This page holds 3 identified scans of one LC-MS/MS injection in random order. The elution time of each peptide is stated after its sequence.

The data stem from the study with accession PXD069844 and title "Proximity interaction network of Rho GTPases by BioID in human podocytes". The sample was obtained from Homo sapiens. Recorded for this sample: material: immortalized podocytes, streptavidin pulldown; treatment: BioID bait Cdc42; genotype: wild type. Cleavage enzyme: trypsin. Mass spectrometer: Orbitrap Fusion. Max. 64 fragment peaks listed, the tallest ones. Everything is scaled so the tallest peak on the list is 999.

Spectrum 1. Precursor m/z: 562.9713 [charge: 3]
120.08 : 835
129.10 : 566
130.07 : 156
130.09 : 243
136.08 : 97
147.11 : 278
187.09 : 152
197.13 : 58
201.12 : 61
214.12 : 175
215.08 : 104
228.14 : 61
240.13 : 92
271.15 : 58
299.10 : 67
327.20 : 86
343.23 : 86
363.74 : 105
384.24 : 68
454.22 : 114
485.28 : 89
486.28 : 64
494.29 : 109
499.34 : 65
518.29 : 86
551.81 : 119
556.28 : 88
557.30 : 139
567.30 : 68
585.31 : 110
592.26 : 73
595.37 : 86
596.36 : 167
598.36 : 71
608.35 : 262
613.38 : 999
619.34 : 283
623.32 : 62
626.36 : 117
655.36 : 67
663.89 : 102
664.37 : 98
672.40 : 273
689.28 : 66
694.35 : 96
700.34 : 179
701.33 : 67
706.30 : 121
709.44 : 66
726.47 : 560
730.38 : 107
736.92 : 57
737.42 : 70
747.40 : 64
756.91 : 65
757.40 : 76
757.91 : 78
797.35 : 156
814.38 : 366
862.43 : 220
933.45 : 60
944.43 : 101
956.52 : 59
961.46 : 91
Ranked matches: {"(fo)-WEKLDNFINRPVK": "90%"}
Fragment assignments: imm F 120.08; y1-H2O 129.10; y1-NH3 130.09; y1 147.11; a1 187.09; PV internal 197.13; b1 215.08; IN internal 228.14; NR internal 271.15; y3 343.23; y6 2+ 363.74; INR internal 384.24; y8 2+ 494.29; y4 499.34; y9 2+ 551.81; parent-NH3 3+ 557.30; b4-H2O 567.30; b4 585.31; y5-NH3 596.36; y10 2+ 608.35; y5 613.38; y11-NH3 2+ 663.89; y11 2+ 672.40; b5 700.34; y6-NH3 709.44; y6 726.47; y12 2+ 736.92; y12 2+ iso1 737.42; b6-NH3 797.35; b6 814.38
Retention time: 110.1 min

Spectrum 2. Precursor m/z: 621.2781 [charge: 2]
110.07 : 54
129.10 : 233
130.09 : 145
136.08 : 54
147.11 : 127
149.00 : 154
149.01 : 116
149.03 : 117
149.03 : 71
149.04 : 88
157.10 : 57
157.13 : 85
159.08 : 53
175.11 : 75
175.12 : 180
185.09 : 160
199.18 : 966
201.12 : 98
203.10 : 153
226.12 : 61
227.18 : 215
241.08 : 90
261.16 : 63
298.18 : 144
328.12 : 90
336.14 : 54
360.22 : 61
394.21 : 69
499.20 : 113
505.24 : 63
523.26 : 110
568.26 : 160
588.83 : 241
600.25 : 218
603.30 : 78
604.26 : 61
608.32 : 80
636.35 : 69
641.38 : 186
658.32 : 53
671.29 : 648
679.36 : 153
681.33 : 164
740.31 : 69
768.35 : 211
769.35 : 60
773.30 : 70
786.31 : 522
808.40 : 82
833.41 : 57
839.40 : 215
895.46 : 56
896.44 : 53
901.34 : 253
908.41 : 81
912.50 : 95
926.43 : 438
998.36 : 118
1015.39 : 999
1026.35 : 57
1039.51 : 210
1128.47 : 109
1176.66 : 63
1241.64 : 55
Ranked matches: {"IINDN(deam)ATYC(cm)R": "99%"}
Fragment assignments: imm Y 136.08; y1 175.12; a2 199.18; b2 227.18; y2 336.14; y3 499.20; y4 600.25; y5 671.29; y6 786.31; y7 901.34; y8-NH3 998.36; y8 1015.39; y9 1128.47
Retention time: 60.8 min

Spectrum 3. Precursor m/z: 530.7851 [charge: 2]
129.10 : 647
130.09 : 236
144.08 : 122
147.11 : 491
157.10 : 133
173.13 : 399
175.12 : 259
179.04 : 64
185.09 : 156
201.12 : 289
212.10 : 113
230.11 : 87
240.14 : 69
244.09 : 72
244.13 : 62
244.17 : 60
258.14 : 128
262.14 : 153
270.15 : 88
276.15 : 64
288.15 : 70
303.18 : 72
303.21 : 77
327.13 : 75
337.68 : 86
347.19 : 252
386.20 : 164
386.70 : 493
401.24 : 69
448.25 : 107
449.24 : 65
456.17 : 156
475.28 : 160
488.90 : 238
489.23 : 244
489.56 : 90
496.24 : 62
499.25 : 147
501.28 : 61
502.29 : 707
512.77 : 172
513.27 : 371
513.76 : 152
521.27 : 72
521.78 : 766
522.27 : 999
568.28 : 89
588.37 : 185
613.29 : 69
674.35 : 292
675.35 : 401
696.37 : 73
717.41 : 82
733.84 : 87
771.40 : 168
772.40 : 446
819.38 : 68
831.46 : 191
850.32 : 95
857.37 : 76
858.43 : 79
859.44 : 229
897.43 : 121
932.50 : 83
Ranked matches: {"QTNELKAEK": "99%"}
Fragment assignments: y1-H2O 129.10; y1-NH3 130.09; y1 147.11; b2-H2O 212.10; b2 230.11; y2-H2O 258.14; y2 276.15; b3-NH3 327.13; y3 347.19; b4-NH3 456.17; y4 475.28; parent-H2O 2+ 521.78; parent-NH3 2+ 522.27; b5-H2O 568.28; y5 588.37; b6-H2O 696.37; y6 717.41; y7 831.46; b8-NH3 897.43; y8 932.50
Retention time: 33.5 min